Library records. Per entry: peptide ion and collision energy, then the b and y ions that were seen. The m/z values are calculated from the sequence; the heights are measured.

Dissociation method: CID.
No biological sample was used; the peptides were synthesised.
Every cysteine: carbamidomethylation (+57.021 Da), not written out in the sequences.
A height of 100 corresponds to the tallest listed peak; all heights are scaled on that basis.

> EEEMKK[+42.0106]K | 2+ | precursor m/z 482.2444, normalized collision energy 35
417.723 ... 100 = y6(2+)
705.396 ... 61 = y5
445.313 ... 60 = y3
576.354 ... 53 = y4
317.218 ... 51 = y2
353.202 ... 41 = y5(2+)
817.376 ... 38 = b6
409.192 ... 35 = b6(2+)
288.681 ... 27 = y4(2+)
388.135 ... 22 = b3
147.113 ... 19 = y1
834.439 ... 18 = y6
647.271 ... 17 = b5
259.092 ... 15 = b2
519.176 ... 14 = b4
324.139 ... 6 = b5(2+)

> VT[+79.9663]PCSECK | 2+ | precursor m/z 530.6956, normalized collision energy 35
780.302 ... 100 = y6
390.654 ... 34 = y6(2+)
281.090 ... 33 = b2
481.161 ... 19 = y7(2+)
307.143 ... 9 = y2
523.218 ... 4 = y4
436.186 ... 2 = y3
683.249 ... 2 = y5
961.315 ... 2 = y7

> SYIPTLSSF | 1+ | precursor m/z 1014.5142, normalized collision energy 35
651.335 ... 100 = y6
849.435 ... 24 = b8
675.371 ... 23 = b6
764.419 ... 13 = y7
762.403 ... 10 = b7
562.287 ... 3 = b5
364.187 ... 1 = b3

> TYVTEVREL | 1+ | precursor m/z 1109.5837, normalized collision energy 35
516.314 ... 100 = y4
849.446 ... 65 = b7
978.489 ... 48 = b8
594.277 ... 8 = b5
693.345 ... 8 = b6
746.404 ... 8 = y6
845.473 ... 8 = y7
417.246 ... 7 = y3
1008.536 ... 7 = y8
645.357 ... 5 = y5
364.187 ... 4 = b3
465.234 ... 3 = b4